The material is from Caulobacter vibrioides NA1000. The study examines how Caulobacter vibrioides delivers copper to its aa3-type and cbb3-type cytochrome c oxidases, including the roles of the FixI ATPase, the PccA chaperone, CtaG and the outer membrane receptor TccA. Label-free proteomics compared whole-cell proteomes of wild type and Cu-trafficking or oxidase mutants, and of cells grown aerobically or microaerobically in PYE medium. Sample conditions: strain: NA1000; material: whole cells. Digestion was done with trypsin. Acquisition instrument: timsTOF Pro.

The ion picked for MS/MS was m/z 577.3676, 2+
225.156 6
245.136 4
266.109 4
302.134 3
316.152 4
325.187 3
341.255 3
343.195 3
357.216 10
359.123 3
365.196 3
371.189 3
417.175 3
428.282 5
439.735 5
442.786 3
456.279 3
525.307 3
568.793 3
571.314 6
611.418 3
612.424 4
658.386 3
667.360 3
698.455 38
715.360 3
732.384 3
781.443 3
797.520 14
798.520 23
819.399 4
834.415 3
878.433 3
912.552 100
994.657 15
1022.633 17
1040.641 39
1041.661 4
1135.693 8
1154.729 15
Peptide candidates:
- LKDVSLRPIL, probability 0.99
Modified residues: none
Explained intensity: 63%
Bonds covered: 6 of 9
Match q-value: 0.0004
Source protein: GTP pyrophosphokinase rsh (spoT, A0A0H3C9W6)
Peptide ends: one end was not made by the enzyme
Peak labels: {"b(2)-NH3": 225.156, "int DVS": 302.134, "int KDV": 343.195, "b(3)": 357.216, "a(4)": 428.282, "b(4)": 456.279, "b(5)-H2O": 525.307, "y(5)": 611.418, "y(6)": 698.455, "y(7)": 797.520, "y(8)": 912.552, "b(9)": 1022.633, "y(9)": 1040.641}